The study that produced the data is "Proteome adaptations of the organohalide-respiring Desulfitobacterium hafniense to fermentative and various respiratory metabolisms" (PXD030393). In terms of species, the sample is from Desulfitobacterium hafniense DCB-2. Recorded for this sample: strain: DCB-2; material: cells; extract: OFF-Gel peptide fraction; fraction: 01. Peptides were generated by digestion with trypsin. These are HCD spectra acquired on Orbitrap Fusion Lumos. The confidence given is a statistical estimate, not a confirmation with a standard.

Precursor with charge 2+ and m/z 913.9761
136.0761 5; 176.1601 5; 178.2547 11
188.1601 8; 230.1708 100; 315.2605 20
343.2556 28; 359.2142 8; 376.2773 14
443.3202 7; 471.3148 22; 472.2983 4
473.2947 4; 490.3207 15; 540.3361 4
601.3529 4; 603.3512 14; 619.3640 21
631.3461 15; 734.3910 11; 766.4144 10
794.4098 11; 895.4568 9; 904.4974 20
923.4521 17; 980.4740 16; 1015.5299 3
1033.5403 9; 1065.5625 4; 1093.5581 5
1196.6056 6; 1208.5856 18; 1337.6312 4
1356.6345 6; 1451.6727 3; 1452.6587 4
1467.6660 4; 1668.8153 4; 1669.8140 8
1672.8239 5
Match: [+229.1629]-LQC[+57.0215]YEGLDENK[+229.1629] [firm, 99%]
Modifications: a TMT 6/10/11-plex tag on the N-terminus, carbamidomethylation on C3 and a TMT 6/10/11-plex tag on K11 | Formula: C73[13C]8H129N17[15N]2O26S | Calculated mass: 1825.9286 Da | Precursor error: +5.0 ppm | Explained intensity: 87% | Bond coverage: 10 of 10 | Species: Desulfitobacterium hafniense | Residues whose order the peaks leave open: none
Ions assigned: 136.0761 is imm. Y, 230.1708 is cleaved tag, 315.2605 is a_1+, 343.2556 is b_1+, 376.2773 is y_1+, 443.3202 is a_2+, 471.3148 is b_2+, 473.2947 is y_2-NH3+, 490.3207 is y_2+, 601.3529 is y_3-H2O+, 603.3512 is a_3+, 619.3640 is y_3+, 631.3461 is b_3+, 734.3910 is y_4+, 766.4144 is a_4+, 794.4098 is b_4+, 895.4568 is a_5+, 904.4974 is y_6+, 923.4521 is b_5+, 980.4740 is b_6+, 1015.5299 is y_7-H2O+, 1033.5403 is y_7+, 1065.5625 is a_7+, 1093.5581 is b_7+, 1196.6056 is y_8+, 1208.5856 is b_8+, 1337.6312 is b_9+, 1356.6345 is y_9+, 1451.6727 is b_10+, 1467.6660 is y_10-NH3+